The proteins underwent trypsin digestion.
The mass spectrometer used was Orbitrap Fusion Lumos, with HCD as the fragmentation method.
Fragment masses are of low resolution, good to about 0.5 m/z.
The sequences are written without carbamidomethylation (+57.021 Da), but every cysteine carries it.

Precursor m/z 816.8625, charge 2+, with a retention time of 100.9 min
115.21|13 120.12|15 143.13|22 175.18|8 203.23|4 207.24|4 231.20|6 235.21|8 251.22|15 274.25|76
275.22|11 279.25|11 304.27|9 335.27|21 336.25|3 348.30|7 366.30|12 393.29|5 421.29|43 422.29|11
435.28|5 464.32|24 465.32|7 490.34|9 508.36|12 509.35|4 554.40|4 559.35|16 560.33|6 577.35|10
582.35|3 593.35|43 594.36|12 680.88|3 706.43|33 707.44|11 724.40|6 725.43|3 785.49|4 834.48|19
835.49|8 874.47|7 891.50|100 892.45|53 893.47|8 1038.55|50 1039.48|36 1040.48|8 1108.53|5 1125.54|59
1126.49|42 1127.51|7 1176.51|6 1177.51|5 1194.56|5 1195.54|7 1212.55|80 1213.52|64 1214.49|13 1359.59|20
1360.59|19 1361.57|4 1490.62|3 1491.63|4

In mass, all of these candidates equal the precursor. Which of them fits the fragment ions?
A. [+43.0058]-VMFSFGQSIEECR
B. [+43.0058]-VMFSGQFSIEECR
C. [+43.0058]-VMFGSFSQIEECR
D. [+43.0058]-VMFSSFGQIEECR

D
The b and y ions that match come to 14 for A, 14 for B, 13 for C and 17 for D.

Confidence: 90%
Matched peaks:
y1+ 175.18
y2+ 335.27
y3+ 464.32
y4+ 593.35
y5+ 706.43
y6+ 834.48
y7+ 891.50
y8+ 1038.55
y9+ 1125.54
y10+ 1212.55
y11+ 1359.59
y12+ 1490.62
b1+ 143.13
b2+ 274.25
b3+ 421.29
b4+ 508.36
y7-NH3+ 874.47
y9-NH3+ 1108.53
y9-H2O++ 554.40
y10-H2O+ 1194.56
y10-NH3+ 1195.54
b4-H2O+ 490.34
b5-H2O+ 577.35
b6-H2O+ 724.40
a1+ 115.21
a3+ 393.29
immonium F 120.12
b3+ isotope 422.29
y3+ isotope 465.32
b4+ isotope 509.35
y4+ isotope 594.36
y5+ isotope 707.44
y6+ isotope 835.49
y7+ isotope 892.45
y8+ isotope 1039.48
y9+ isotope 1126.49
y10+ isotope 1213.52
y11+ isotope 1360.59